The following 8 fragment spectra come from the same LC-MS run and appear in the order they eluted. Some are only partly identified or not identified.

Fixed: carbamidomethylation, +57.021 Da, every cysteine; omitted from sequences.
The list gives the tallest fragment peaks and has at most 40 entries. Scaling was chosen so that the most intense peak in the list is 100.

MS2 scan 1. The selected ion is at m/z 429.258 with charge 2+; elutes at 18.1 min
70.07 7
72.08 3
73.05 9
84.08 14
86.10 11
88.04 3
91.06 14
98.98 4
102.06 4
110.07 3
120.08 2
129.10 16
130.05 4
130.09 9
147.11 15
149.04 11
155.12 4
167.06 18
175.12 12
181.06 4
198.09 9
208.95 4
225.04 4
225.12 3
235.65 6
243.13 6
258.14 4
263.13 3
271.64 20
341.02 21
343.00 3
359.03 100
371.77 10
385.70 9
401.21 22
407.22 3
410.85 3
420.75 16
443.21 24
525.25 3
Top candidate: none found

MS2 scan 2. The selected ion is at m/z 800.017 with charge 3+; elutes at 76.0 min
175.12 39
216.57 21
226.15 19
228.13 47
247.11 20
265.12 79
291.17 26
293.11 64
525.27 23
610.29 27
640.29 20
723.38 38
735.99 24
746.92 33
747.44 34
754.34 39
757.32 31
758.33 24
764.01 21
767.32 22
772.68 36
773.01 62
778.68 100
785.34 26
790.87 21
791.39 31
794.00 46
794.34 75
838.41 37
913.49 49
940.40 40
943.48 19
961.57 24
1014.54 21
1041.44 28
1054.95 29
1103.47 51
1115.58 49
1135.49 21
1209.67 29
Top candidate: KPGM[+15.9949]FFNPEESELDLTYGNR with a calcium ion in place of two protons (+37.947 Da); the site is not settled (unlikely); alternatively KP[+15.9949]GMFFNPEESELDLTYGNR with a calcium ion in place of two protons (+37.947 Da) (unlocalised) (unlikely)
Localization is not certain.
Fragment ions for the first candidate:
175.12 39 y1+
216.57 21 ?
226.15 19 b2+
228.13 47 ?
247.11 20 ?
265.12 79 ?
291.17 26 ?
293.11 64 ?
525.27 23 ?
610.29 27 y5+
640.29 20 y11-NH3++
723.38 38 y6+
735.99 24 ?
746.92 33 ?
747.44 34 ?
754.34 39 ?
757.32 31 y19+++
758.33 24 ?
764.01 21 ?
767.32 22 ?
772.68 36 ?
773.01 62 ?
778.68 100 p-CH4SO+++
785.34 26 ?
790.87 21 ?
791.39 31 ?
794.00 46 p-H2O+++
794.34 75 p-NH3+++
838.41 37 b7+
913.49 49 ?
940.40 40 ?
943.48 19 ?
961.57 24 ?
1014.54 21 ?
1041.44 28 ?
1054.95 29 ?
1103.47 51 b19-H2O++
1115.58 49 ?
1135.49 21 y19++
1209.67 29 ?

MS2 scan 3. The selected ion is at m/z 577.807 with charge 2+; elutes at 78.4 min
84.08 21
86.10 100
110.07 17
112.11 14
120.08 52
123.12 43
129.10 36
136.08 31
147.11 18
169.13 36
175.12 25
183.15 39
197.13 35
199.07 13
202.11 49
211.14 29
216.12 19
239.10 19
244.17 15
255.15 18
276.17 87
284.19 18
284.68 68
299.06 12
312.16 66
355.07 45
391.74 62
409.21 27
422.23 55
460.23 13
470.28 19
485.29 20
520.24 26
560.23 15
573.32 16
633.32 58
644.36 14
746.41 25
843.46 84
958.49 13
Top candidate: [+26.0157]-LGDPLLEDTR (probable)
Fragment ions:
84.08 21 ?
86.10 100 Imm-L/I
110.07 17 ?
112.11 14 a1+
120.08 52 ?
123.12 43 ?
129.10 36 ?
136.08 31 ?
147.11 18 ?
169.13 36 a2+
175.12 25 y1+
183.15 39 internal-PL-CO
197.13 35 b2+
199.07 13 ?
202.11 49 ?
211.14 29 internal-PL
216.12 19 ?
239.10 19 ?
244.17 15 ?
255.15 18 ?
276.17 87 y2+
284.19 18 ?
284.68 68 ?
299.06 12 ?
312.16 66 b3+
355.07 45 ?
391.74 62 ?
409.21 27 b4+
422.23 55 y7++
460.23 13 ?
470.28 19 ?
485.29 20 ?
520.24 26 y4+
560.23 15 ?
573.32 16 ?
633.32 58 y5+
644.36 14 ?
746.41 25 y6+
843.46 84 y7+
958.49 13 y8+

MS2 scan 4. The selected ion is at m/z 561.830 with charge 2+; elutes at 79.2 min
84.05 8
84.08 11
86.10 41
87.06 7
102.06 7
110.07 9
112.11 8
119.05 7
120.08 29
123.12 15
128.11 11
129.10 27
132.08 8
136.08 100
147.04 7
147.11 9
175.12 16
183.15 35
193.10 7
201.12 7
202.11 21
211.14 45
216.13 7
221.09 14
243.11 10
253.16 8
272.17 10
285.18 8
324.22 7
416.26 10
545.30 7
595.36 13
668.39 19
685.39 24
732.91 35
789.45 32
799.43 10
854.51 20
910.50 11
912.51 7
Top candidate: [+26.0157]-LALNPLAQEK (unlikely)
Fragment ions:
84.05 8 Imm-E-H2O
84.08 11 Imm-K-NH3
86.10 41 Imm-L/I
87.06 7 Imm-N
102.06 7 Imm-E
110.07 9 ?
112.11 8 a1+
119.05 7 ?
120.08 29 ?
123.12 15 ?
128.11 11 ?
129.10 27 y1-H2O+
132.08 8 ?
136.08 100 ?
147.04 7 ?
147.11 9 y1+
175.12 16 ?
183.15 35 a2+
193.10 7 ?
201.12 7 ?
202.11 21 ?
211.14 45 b2+
216.13 7 ?
221.09 14 ?
243.11 10 ?
253.16 8 ?
272.17 10 ?
285.18 8 ?
324.22 7 b3+
416.26 10 ?
545.30 7 ?
595.36 13 ?
668.39 19 ?
685.39 24 y6+
732.91 35 ?
789.45 32 ?
799.43 10 y7+
854.51 20 ?
910.50 11 ?
912.51 7 y8+

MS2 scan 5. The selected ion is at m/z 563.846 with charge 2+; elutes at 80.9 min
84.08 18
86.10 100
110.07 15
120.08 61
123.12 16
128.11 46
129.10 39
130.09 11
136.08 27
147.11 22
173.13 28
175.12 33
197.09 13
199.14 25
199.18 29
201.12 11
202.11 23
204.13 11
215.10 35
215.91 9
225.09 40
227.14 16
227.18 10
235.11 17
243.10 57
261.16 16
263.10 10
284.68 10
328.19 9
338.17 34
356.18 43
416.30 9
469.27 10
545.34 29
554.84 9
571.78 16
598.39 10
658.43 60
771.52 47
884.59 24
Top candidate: [+42.0106]-AELLEIIKR (likely)
Fragment ions:
84.08 18 Imm-K-NH3
86.10 100 Imm-L/I
110.07 15 ?
120.08 61 ?
123.12 16 ?
128.11 46 ?
129.10 39 ?
130.09 11 ?
136.08 27 ?
147.11 22 ?
173.13 28 ?
175.12 33 y1+
197.09 13 ?
199.14 25 ?
199.18 29 internal-LL-CO
201.12 11 ?
202.11 23 ?
204.13 11 ?
215.10 35 a2+
215.91 9 ?
225.09 40 b2-H2O+
227.14 16 ?
227.18 10 internal-LL
235.11 17 ?
243.10 57 b2+
261.16 16 ?
263.10 10 ?
284.68 10 ?
328.19 9 a3+
338.17 34 b3-H2O+
356.18 43 b3+
416.30 9 y3+
469.27 10 b4+
545.34 29 ?
554.84 9 p-H2O++
571.78 16 ?
598.39 10 ?
658.43 60 y5+
771.52 47 y6+
884.59 24 y7+

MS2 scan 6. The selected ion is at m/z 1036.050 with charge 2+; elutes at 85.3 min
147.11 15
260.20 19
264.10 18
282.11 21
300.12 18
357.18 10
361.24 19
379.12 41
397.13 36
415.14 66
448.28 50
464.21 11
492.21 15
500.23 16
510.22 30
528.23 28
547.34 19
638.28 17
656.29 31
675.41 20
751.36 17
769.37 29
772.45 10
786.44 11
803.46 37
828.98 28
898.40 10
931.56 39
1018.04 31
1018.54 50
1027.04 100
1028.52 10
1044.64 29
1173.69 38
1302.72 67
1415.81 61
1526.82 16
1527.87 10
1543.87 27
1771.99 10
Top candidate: [+42.0106]-EQDLQLEELKQQVSTLK (likely)
Fragment ions:
147.11 15 y1+
260.20 19 y2+
264.10 18 ?
282.11 21 b2-H2O+
300.12 18 b2+
357.18 10 internal-QDL
361.24 19 y3+
379.12 41 ?
397.13 36 b3-H2O+
415.14 66 b3+
448.28 50 y4+
464.21 11 ?
492.21 15 ?
500.23 16 a4+
510.22 30 b4-H2O+
528.23 28 b4+
547.34 19 y5+
638.28 17 b5-H2O+
656.29 31 b5+
675.41 20 y6+
751.36 17 b6-H2O+
769.37 29 b6+
772.45 10 y13++
786.44 11 y7-NH3+
803.46 37 y7+
828.98 28 y14++
898.40 10 b7+
931.56 39 y8+
1018.04 31 ?
1018.54 50 ?
1027.04 100 p-H2O++
1028.52 10 ?
1044.64 29 y9+
1173.69 38 y10+
1302.72 67 y11+
1415.81 61 y12+
1526.82 16 y13-NH3+
1527.87 10 ?
1543.87 27 y13+
1771.99 10 y15+

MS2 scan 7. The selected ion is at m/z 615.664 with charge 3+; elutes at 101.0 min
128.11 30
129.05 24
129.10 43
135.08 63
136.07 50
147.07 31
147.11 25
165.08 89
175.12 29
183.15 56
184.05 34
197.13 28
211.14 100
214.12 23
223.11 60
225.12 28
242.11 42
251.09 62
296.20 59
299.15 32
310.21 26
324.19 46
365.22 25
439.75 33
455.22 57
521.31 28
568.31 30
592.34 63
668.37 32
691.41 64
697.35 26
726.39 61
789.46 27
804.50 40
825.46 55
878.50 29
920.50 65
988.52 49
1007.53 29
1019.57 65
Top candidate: [+42.0106]-VQGGALEESQLVAGVAFK (probable)
Fragment ions:
128.11 30 ?
129.05 24 ?
129.10 43 y1-H2O+
135.08 63 ?
136.07 50 ?
147.07 31 ?
147.11 25 y1+
165.08 89 ?
175.12 29 ?
183.15 56 ?
184.05 34 ?
197.13 28 ?
211.14 100 ?
214.12 23 ?
223.11 60 ?
225.12 28 ?
242.11 42 ?
251.09 62 ?
296.20 59 ?
299.15 32 ?
310.21 26 ?
324.19 46 ?
365.22 25 y3+
439.75 33 ?
455.22 57 b5+
521.31 28 y5+
568.31 30 b6+
592.34 63 y6+
668.37 32 ?
691.41 64 y7+
697.35 26 b7+
726.39 61 ?
789.46 27 ?
804.50 40 y8+
825.46 55 ?
878.50 29 ?
920.50 65 ?
988.52 49 ?
1007.53 29 ?
1019.57 65 y10+

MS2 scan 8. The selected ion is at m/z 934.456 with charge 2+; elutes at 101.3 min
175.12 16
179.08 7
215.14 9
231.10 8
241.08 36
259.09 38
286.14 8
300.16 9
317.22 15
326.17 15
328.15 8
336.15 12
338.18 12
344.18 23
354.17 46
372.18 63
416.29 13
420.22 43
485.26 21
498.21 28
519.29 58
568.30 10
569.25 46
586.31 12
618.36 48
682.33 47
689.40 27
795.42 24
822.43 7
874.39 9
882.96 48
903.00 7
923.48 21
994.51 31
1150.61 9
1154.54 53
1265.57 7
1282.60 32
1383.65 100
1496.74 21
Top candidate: [+42.0106]-DTLITQCAQILACYR (probable)
Fragment ions:
175.12 16 y1+
179.08 7 ?
215.14 9 internal-TL
231.10 8 a2+
241.08 36 b2-H2O+
259.09 38 b2+
286.14 8 ?
300.16 9 ?
317.22 15 ?
326.17 15 ?
328.15 8 ?
336.15 12 ?
338.18 12 y2+
344.18 23 a3+
354.17 46 b3-H2O+
372.18 63 b3+
416.29 13 ?
420.22 43 ?
485.26 21 b4+
498.21 28 y3+
519.29 58 ?
568.30 10 b5-H2O+
569.25 46 y4+
586.31 12 b5+
618.36 48 ?
682.33 47 y5+
689.40 27 ?
795.42 24 y6+
822.43 7 ?
874.39 9 b7+
882.96 48 ?
903.00 7 ?
923.48 21 y7+
994.51 31 y8+
1150.61 9 ?
1154.54 53 y9+
1265.57 7 y10-NH3+
1282.60 32 y10+
1383.65 100 y11+
1496.74 21 y12+

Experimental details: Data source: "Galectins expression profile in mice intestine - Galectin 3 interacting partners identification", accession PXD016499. The sample derives from Mus musculus. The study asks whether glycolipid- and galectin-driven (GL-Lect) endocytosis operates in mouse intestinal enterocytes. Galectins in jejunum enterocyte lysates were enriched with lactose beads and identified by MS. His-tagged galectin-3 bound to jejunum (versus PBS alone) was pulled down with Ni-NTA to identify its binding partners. Conditions of this sample: strain: C57BL/6; material: jejunum enterocytes. Enzyme used for proteolysis: trypsin. The experiment used HCD for fragmentation.